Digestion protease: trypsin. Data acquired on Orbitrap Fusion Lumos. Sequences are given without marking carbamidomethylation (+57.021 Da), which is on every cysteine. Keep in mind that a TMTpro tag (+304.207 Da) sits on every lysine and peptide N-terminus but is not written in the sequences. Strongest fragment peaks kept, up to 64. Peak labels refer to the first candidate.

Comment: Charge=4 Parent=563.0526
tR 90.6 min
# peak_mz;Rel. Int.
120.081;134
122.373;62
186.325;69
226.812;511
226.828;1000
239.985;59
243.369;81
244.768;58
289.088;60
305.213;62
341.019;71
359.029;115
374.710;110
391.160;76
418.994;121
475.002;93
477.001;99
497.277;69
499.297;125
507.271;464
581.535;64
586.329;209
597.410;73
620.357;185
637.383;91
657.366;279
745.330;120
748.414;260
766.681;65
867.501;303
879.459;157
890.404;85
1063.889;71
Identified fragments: 120.081 is imm. F | 305.213 is cleaved tag | 391.160 is internal-FQD | 499.297 is y4 | 507.271 is b2 | 586.329 is y5 | 620.357 is b3 | 657.366 is y6 | 748.414 is b4 | 867.501 is y8 | 879.459 is b5
Candidate: SDIQMIFQDPLASLNPR (prob. 0.99)
Chemical formula: C93[13C]7H162N24[15N]2O30S; Monoisotopic mass: 2248.1846 Da; Error: -1.5 ppm; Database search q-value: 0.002; Stretches of unproven order: S1-D2, I6-D9, P10-L11, L14-R17